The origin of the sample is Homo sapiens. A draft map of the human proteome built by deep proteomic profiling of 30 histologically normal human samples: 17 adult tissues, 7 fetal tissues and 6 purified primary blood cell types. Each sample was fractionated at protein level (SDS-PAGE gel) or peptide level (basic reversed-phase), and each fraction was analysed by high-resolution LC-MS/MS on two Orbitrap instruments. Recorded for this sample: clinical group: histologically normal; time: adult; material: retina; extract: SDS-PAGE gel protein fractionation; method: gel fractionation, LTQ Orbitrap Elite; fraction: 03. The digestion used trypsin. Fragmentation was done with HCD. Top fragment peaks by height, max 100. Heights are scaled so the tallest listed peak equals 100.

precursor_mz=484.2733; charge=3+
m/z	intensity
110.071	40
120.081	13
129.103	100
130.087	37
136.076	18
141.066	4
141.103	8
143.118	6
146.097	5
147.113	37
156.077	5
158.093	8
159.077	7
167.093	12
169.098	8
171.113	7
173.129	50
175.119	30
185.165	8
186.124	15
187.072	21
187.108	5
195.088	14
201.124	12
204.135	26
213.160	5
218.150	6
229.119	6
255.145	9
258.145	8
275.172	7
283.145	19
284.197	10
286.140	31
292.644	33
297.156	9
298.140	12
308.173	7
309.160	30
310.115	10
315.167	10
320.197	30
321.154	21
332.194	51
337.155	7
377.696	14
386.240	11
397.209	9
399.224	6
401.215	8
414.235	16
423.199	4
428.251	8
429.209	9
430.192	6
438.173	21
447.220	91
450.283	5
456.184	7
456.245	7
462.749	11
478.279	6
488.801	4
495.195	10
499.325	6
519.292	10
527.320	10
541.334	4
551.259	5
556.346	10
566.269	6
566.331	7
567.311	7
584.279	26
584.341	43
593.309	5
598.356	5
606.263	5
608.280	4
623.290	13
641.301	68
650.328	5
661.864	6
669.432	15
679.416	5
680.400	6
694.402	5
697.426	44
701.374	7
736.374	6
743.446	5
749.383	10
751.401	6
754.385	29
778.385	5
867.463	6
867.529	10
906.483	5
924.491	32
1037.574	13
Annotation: 147.113 = y1 +K, 204.135 = y2 +G, 275.172 = y3 +A, 332.194 = y4 +G, 447.220 = y5 +N(+0.98), 584.279 = y6 +H, 292.644 = y6(2+), 641.301 = y7 +G, 321.154 = y7(2+), 754.385 = y8 +L, 377.696 = y8(2+), 867.463 = y9 +L, 924.491 = y10 +G, 462.749 = y10(2+), 1037.574 = y11 +L, 519.292 = y11(2+), 661.864 = y14(2+) +GEV, 186.124 = b2 +KG, 315.167 = b3 +E, 414.235 = b4 +V, 527.320 = b5 +L, 584.341 = b6 +G, 697.426 = b7 +L, 867.529 = b9 +LG, 129.103 = y1-H2O, 130.087 = y1-NH3, 187.108 = y2-NH3, 258.145 = y3-NH3, 430.192 = y5-NH3, 169.098 = b2-NH3, 297.156 = b3-H2O, 298.140 = b3-NH3, 397.209 = b4-NH3, 566.331 = b6-H2O, 567.311 = b6-NH3, 679.416 = b7-H2O, 680.400 = b7-NH3, 386.240 = a4, 499.325 = a5, 556.346 = a6, 669.432 = a7, 143.118 = int(LG-CO), 159.077 = int(GE-CO), 167.093 = int(GH-CO), 171.113 = int(LG), 185.165 = int(VL-CO), 187.072 = int(GE), 195.088 = int(GH), 201.124 = int(EV-CO), 213.160 = int(VL), 229.119 = int(EV), 284.197 = int(LGL), 286.140 = int(GEV), 308.173 = int(LGH), 310.115 = int(GHN(+0.98)), 399.224 = int(GEVL), 423.199 = int(LGHN(+0.98)), 110.071 = imm. H
Peptide call: KGEVLGLLGHN(+0.98)GAGK, 95%
Mods: deamidation on N11 | Elemental formula: C63H107N19O20 | Mass error: +2.8 ppm | Explained intensity: 72% | Order not fixed by the main ion series: none